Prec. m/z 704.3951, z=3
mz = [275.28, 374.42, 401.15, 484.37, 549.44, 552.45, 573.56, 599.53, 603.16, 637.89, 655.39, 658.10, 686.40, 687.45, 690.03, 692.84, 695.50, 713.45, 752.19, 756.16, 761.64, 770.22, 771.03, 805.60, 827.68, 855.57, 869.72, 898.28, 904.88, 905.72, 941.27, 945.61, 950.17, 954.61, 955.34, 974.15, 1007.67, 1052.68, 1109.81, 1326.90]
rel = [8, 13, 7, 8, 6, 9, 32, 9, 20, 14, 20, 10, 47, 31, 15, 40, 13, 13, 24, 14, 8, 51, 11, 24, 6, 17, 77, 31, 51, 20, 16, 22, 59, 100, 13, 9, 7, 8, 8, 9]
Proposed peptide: not identified
Observed mass: 2110.163 Da

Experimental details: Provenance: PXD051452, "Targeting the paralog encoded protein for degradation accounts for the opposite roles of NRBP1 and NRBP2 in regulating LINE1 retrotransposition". The origin of the sample is Homo sapiens. Conditions of this sample: strain: MCF-7; material: cells; extract: immunoprecipitate, in-gel trypsin digest. Proteolysis was carried out with trypsin. Low-resolution MS/MS; allow 0.5 m/z on fragment masses.